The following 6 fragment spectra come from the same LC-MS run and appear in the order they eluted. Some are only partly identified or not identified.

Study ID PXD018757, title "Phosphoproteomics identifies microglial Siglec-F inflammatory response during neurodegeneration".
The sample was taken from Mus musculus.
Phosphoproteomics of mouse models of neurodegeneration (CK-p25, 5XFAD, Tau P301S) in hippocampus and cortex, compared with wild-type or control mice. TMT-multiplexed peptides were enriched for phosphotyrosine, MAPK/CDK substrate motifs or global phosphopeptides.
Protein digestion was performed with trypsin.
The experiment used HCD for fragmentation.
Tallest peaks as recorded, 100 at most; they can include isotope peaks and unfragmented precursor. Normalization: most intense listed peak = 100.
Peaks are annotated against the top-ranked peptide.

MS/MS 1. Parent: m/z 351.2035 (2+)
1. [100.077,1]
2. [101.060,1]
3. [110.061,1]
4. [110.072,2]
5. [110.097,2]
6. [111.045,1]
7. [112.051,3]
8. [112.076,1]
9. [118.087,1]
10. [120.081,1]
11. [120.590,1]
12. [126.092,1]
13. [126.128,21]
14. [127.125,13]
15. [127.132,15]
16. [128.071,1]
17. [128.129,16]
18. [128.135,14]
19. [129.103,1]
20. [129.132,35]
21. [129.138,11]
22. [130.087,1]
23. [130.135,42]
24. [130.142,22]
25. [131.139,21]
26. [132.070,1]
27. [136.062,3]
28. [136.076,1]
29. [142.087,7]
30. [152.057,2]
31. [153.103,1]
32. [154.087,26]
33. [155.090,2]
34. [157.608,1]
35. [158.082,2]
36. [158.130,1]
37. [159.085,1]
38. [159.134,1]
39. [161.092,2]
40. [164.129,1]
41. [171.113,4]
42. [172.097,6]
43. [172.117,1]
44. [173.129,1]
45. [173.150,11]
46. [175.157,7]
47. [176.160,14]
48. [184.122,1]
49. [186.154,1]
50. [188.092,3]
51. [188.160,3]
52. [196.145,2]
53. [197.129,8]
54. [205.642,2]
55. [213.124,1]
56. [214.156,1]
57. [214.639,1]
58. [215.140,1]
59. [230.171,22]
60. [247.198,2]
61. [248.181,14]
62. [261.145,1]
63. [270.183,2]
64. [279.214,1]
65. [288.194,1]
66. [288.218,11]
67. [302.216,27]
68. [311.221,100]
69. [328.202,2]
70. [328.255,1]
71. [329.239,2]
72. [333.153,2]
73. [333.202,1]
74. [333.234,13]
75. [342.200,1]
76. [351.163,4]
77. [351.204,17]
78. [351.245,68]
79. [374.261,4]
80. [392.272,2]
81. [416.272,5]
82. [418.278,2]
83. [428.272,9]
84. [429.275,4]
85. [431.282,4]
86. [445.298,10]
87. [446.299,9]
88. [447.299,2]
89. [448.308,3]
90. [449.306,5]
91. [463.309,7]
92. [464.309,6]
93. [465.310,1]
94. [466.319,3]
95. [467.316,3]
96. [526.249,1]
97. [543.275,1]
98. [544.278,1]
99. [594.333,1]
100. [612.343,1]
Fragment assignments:
342.20  precursor-H2O^2
126.13  tag reporter
127.13  tag reporter
127.13  tag reporter
128.13  tag reporter
128.14  tag reporter
129.13  tag reporter
129.14  tag reporter
130.14  tag reporter
130.14  tag reporter
131.14  tag reporter
Rank 1: [Acetyl]-AAAAVTR
How sure: long shot

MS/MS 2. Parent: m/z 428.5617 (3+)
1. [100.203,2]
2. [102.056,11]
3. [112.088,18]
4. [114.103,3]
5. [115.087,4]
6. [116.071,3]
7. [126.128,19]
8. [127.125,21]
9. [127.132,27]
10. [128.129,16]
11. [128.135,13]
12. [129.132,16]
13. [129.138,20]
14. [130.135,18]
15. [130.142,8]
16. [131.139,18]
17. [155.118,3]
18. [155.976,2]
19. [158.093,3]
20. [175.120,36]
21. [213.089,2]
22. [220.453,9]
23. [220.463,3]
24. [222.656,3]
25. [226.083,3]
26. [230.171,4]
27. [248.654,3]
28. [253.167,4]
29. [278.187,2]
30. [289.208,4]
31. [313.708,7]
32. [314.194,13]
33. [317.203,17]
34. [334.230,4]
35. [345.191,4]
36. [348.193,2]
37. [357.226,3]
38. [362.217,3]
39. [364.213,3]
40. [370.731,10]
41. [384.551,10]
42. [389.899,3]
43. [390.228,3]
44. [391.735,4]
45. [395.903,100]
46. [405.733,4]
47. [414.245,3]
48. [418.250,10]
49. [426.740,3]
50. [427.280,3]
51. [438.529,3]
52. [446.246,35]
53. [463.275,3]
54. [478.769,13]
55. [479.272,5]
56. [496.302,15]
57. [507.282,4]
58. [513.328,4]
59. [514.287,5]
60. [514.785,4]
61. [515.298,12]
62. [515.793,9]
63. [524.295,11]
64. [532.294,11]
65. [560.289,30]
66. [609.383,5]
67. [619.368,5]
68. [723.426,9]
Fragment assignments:
175.12  y1 +R
222.66  y3^2 +LR
317.20  b1 +[TMT6plex]-S
446.25  b2 +E
560.29  b3 +N
158.09  y1-NH3
314.19  y2-NH3
513.33  y4-H3PO4
313.71  y5-H3PO4^2
370.73  y6-H3PO4^2
289.21  a1
418.25  a2
532.29  a3
395.90  precursor-H3PO4^3
102.06  imm(E)
112.09  imm(R-NH3)
230.17  cleaved tag
126.13  tag reporter
127.13  tag reporter
127.13  tag reporter
128.13  tag reporter
128.14  tag reporter
129.13  tag reporter
129.14  tag reporter
130.14  tag reporter
130.14  tag reporter
131.14  tag reporter
Rank 1: [TMT6plex]-SENLS[Phospho]LRR
How sure: likely

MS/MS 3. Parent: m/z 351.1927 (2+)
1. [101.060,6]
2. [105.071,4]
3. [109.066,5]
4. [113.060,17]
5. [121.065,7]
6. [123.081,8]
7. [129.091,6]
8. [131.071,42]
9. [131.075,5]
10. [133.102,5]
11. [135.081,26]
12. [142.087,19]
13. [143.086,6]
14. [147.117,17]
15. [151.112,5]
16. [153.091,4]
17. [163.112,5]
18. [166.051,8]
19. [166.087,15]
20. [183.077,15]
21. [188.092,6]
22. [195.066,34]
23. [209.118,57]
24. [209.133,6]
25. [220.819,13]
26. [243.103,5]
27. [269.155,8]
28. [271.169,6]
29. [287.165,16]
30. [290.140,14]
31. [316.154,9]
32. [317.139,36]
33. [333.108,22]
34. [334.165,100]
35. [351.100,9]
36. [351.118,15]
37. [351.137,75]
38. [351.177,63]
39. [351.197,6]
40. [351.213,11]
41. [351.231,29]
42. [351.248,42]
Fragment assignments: -
Rank 1: no reliable match

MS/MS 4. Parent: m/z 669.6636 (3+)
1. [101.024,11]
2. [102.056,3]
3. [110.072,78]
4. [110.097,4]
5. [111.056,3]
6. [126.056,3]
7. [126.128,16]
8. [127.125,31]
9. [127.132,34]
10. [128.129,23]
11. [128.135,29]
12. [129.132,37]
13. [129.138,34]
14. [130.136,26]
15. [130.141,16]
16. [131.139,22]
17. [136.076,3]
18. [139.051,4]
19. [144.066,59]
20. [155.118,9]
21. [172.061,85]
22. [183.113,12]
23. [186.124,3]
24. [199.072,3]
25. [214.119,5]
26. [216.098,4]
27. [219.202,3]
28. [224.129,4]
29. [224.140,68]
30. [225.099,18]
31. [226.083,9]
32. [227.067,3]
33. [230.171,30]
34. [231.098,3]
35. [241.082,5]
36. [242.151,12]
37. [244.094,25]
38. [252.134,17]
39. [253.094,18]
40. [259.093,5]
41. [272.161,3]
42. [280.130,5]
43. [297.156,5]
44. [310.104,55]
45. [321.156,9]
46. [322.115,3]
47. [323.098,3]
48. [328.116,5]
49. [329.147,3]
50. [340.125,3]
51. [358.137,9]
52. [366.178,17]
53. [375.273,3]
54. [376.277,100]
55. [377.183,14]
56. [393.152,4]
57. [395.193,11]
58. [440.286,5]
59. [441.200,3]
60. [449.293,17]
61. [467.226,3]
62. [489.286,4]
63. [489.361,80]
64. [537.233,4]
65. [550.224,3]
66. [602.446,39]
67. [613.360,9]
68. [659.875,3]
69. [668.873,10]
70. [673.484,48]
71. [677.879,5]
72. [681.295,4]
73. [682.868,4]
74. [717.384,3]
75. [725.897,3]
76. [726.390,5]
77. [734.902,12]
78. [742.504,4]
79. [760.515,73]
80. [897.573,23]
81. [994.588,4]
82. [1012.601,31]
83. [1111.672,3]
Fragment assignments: -
Rank 1: no confident match

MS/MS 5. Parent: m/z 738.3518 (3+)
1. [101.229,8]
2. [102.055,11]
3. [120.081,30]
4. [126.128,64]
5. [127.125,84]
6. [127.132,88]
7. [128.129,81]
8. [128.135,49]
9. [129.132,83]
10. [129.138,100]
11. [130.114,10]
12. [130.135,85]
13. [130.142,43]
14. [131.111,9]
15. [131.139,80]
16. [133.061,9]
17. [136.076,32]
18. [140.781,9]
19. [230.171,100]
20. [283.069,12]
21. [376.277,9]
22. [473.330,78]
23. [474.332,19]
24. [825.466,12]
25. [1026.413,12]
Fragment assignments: -
Rank 1: unidentified

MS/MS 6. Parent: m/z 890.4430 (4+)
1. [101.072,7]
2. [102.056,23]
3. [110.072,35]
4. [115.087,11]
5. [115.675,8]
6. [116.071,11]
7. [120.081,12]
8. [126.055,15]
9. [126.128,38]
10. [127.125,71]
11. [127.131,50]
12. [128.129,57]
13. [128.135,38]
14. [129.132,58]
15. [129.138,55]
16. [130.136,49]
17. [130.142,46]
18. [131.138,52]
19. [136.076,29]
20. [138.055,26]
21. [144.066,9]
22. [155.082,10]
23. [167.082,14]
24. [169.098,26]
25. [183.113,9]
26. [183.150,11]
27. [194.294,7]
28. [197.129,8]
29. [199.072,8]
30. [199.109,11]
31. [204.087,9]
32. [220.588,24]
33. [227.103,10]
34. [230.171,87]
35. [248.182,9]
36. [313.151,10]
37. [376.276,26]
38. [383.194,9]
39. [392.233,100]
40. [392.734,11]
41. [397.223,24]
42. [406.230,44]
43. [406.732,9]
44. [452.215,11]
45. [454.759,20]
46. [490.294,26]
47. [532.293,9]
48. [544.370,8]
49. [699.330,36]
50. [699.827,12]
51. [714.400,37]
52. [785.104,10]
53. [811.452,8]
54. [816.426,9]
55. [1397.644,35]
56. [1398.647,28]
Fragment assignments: -
Rank 1: unknown